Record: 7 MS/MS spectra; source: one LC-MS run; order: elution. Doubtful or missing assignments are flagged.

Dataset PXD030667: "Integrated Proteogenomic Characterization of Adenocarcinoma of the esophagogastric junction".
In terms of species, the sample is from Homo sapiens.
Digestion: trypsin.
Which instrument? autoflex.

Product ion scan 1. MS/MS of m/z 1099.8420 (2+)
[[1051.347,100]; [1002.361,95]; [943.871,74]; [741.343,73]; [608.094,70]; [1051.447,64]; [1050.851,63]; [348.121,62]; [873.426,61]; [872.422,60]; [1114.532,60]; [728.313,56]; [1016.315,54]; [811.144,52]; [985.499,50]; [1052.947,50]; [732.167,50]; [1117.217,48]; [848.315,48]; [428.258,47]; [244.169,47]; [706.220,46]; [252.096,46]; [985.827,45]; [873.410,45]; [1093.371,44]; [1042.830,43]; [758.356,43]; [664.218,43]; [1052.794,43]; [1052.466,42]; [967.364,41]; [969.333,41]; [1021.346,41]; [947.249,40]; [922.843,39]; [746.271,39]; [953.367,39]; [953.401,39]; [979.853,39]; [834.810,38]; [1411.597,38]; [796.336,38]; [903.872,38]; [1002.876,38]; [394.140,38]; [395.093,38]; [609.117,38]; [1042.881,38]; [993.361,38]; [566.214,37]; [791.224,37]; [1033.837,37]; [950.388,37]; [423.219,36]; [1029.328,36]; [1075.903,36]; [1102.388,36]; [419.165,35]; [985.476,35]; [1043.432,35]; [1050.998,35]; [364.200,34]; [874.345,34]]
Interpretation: S(ph)AS(ph)SDT(ph)S(ph)EELNSQDSPPK, very low or S(ph)ASS(ph)DT(ph)S(ph)EELNSQDSPPK, very low or S(ph)AS(ph)S(ph)DTS(ph)EELNSQDSPPK, very low or S(ph)AS(ph)S(ph)DT(ph)SEELNSQDSPPK, very low
Source protein: Na(+)/H(+) exchange regulatory cofactor NHE-RF1 (NHERF1, O14745)
Assignments for the first candidate: y2 +PK = 244.169 | y4 +SP = 428.258 | y7 +SQD = 758.356 | y8 +N = 872.422 | y9 +L = 985.499 | y10 +E = 1114.532 | b5 = 608.094 | y7-NH3 = 741.343 | y17-H3PO4++ = 967.364 | b4-H3PO4 = 395.093 | precursor-H3PO4++ = 1050.851 | y8 isotope = 873.426 | precursor-H3PO4++ isotope = 1051.347

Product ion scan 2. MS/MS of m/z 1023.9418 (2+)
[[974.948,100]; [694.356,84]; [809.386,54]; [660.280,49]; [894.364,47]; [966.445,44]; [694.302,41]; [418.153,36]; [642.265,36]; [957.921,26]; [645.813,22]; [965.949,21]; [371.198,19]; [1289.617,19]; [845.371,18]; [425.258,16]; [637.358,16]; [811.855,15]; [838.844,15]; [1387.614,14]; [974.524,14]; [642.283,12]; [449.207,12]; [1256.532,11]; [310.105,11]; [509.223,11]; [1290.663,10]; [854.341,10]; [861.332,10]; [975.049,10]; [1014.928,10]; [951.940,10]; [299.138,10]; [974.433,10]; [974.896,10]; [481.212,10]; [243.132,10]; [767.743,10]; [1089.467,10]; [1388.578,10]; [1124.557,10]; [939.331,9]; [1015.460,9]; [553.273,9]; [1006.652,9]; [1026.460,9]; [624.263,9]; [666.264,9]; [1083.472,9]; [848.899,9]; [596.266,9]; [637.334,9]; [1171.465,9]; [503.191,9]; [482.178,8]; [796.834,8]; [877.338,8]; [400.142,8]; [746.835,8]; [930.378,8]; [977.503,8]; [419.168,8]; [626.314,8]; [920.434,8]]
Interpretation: LEQSSDPSNS(ph)IDGPDHLR, high or LEQSSDPS(ph)NSIDGPDHLR, very low
Modifications: phosphorylation on S10 | Bonds covered: 8 of 17 | Source protein: Trafficking protein particle complex subunit 8 (TRAPPC8, Q9Y2L5)
Assignments for the first candidate: y3 +HLR = 425.258 | y5 +PD = 637.334 | y6 +G = 694.356 | y7 +D = 809.386 | y9 +S(ph)I = 1089.467 | y12++ +PSN = 694.302 | y15++ +SSD = 838.844 | b2 +LE = 243.132 | b6 = 660.280 | y10-H3PO4++ = 553.273 | y12-H3PO4 = 1289.617 | y16-NH3++ = 894.364 | b6-H2O = 642.265 | precursor-H3PO4++ = 974.948 | precursor-H2O++ = 1014.928 | QSSD internal = 418.153

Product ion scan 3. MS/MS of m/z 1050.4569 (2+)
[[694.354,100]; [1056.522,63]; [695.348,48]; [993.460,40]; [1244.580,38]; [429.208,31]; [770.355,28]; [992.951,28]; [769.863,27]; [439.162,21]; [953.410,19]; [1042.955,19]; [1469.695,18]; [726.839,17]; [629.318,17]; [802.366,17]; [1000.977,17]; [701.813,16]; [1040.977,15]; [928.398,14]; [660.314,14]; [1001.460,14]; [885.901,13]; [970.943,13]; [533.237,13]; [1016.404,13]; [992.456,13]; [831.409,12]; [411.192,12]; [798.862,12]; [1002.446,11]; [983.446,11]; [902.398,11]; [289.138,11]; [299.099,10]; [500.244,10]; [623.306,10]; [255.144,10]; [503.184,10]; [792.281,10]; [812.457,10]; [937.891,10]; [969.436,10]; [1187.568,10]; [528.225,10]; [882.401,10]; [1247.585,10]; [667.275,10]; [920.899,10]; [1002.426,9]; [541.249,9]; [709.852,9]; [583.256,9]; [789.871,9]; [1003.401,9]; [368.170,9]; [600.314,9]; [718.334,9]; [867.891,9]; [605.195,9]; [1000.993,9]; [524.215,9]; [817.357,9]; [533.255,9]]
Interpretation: YAQTS(ph)PQGMPQHPPAPQGQ, moderate
Assignments: y4 = 429.208 | y5 +A = 500.244 | y7 +PP = 694.354 | y8 +H = 831.409 | y10 +PQ = 1056.522 | y11 +M = 1187.568 | y12 +G = 1244.580 | y14 +PQ = 1469.695 | y14-NH3++ = 726.839 | y15-H3PO4++ = 769.863 | b5-H3PO4 = 533.237 | precursor-H3PO4++ = 1001.460

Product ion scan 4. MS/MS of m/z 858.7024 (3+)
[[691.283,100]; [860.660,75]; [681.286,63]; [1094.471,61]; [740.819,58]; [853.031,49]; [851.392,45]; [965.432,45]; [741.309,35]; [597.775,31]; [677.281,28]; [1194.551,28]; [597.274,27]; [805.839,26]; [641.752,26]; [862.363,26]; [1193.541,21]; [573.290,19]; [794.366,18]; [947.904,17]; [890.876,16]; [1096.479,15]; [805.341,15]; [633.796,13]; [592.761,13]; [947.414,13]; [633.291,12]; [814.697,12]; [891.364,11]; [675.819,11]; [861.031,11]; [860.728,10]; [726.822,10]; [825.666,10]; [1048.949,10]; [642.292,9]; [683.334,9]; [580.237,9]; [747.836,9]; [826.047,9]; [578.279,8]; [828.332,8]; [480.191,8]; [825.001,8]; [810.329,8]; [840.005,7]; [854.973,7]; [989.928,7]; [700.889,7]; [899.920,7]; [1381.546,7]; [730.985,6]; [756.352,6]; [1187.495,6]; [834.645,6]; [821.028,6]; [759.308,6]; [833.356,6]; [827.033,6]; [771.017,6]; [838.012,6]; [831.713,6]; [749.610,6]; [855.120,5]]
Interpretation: LSSERPSS(ph)DGEGVVENGITTC(cam)N(deam)GK, moderate
Assignments: y5 = 580.237 | y6 +T = 681.286 | y7 +I = 794.366 | y8 +G = 851.392 | y9 +N = 965.432 | y10 +E = 1094.471 | y11 +V = 1193.541 | y11++ = 597.274 | y22++ = 1187.495 | b5 = 573.290 | b12++ = 641.752 | b13 +V = 1381.546 | b13++ = 691.283 | b14++ +V = 740.819 | b15++ +E = 805.341 | b16++ +N = 862.363 | b17++ +G = 890.876 | b18++ +I = 947.414 | b12-H3PO4++ = 592.761 | b13-H3PO4++ = 642.292 | b15-H3PO4++ = 756.352 | precursor-H3PO4+++ = 826.047 | precursor-NH3+++ = 853.031 | y11++ isotope = 597.775 | b15++ isotope = 805.839 | y11 isotope = 1194.551

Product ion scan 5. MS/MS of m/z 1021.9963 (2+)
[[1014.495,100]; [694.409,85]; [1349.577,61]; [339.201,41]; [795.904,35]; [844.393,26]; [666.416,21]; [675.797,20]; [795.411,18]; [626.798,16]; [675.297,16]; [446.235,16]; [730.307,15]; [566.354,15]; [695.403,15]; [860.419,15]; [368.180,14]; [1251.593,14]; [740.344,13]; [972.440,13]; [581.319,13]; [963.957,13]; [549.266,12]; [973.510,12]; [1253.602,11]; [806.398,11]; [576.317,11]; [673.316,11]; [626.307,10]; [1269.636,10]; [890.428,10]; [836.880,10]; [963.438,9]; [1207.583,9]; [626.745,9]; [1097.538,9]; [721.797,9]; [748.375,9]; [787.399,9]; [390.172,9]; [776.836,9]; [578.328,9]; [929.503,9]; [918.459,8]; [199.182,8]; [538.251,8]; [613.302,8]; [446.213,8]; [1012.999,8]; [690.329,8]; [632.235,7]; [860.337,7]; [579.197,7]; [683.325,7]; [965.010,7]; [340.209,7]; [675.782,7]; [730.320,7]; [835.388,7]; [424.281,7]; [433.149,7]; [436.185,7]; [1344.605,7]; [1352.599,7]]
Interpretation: ILEPLQPGT(ph)PGTQGQSPSR, high
Modifications: phosphorylation on T9 | Bonds covered: 6 of 18 | Source protein: Epidermal growth factor receptor kinase substrate 8-like protein 3 (EPS8L3, Q8TE67)
Assignments: y4 = 446.235 | y8 = 860.419 | y10 +PG = 1014.495 | y13 +PGT(ph) = 1349.577 | y13++ = 675.297 | y16++ +PLQ = 844.393 | b5 = 566.354 | b6 +Q = 694.409 | y6-H2O = 613.302 | y11-H3PO4 = 1097.538 | y11-H3PO4++ = 549.266 | y13-H3PO4 = 1251.593 | y13-H3PO4++ = 626.307 | y14-H3PO4++ = 690.329 | y14-H2O++ = 730.320 | y16-H3PO4++ = 795.411 | y16-H2O++ = 835.388 | a2 = 199.182 | a6 = 666.416 | precursor-H2O++ = 1012.999 | PLQ internal = 339.201 | PGT(ph)P internal = 433.149 | y13++ isotope = 675.797

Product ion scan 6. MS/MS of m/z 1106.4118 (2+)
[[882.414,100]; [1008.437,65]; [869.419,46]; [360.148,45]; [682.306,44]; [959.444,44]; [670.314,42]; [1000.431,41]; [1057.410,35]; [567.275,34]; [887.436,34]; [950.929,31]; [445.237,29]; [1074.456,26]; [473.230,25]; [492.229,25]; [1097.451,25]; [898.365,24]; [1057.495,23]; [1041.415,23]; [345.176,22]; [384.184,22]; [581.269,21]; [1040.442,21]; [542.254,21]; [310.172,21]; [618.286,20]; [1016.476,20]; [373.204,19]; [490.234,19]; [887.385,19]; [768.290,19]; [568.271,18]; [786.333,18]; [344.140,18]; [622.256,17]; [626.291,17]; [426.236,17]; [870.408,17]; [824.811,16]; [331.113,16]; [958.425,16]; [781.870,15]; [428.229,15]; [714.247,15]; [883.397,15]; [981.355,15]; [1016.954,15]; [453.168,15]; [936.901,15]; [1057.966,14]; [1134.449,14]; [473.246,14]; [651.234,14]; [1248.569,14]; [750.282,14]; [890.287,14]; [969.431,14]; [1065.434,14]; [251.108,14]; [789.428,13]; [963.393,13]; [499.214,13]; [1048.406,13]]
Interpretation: TGSNIS(ph)GAS(ph)S(ph)DISLDEQYK, high
Modifications: phosphorylation on S6, phosphorylation on S9 and phosphorylation on S10 | Bonds covered: 7 of 18 | Source protein: Oxysterol-binding protein 1 (OSBP, P22059)
Assignments: y2 +YK = 310.172 | y4 +EQ = 567.275 | y5 +D = 682.306 | y7 +SL = 882.414 | b4 = 360.148 | b5 +I = 473.230 | b8 +S(ph)GA = 768.290 | y11-NH3++ = 714.247 | b6-H3PO4 = 542.254 | b8-H3PO4 = 670.314 | b8-H2O = 750.282 | a5 = 445.237 | precursor-H3PO4++ = 1057.410

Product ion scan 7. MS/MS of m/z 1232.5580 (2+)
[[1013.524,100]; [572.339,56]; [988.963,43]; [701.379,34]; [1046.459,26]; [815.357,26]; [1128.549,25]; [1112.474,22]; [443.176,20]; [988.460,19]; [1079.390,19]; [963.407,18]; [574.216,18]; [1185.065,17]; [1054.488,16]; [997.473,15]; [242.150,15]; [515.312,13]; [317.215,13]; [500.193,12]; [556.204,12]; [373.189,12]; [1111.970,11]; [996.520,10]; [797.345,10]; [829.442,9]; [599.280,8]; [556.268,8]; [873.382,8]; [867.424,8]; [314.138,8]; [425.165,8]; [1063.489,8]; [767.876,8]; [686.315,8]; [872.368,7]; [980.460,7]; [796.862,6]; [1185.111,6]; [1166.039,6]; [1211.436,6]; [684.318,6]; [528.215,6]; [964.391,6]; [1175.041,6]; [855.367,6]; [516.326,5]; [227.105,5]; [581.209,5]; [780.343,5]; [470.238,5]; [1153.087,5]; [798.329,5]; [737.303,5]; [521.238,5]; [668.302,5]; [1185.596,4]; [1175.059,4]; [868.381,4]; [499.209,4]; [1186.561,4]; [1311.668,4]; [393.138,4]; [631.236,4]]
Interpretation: LQMPESEGPS(ph)SLDPSQEGPTGLK, low or LQMPESEGPSS(ph)LDPSQEGPTGLK, low
Source protein: Sequestosome-1 (SQSTM1, Q13501)
Assignments for the first candidate: y3 +GLK = 317.215 | y5 +PT = 515.312 | y6 +G = 572.339 | y7 +E = 701.379 | y8 +Q = 829.442 | y10 +PS = 1013.524 | y11 +D = 1128.549 | y15++ = 796.862 | y20++ = 1046.459 | y21++ +M = 1111.970 | b2 +LQ = 242.150 | b3 +M = 373.189 | b4 +P = 470.238 | b5 +E = 599.280 | b6 +S = 686.315 | b7 +E = 815.357 | b8 +G = 872.368 | y11-NH3++ = 556.268 | y13-NH3 = 1311.668 | y20-H3PO4++ = 997.473 | b6-H2O = 668.302 | b7-H2O = 797.345 | b7-NH3 = 798.329 | b8-NH3 = 855.367 | PESE internal = 443.176 | PSQEG internal = 499.209 | PESEG internal = 500.193 | y21++ isotope = 1112.474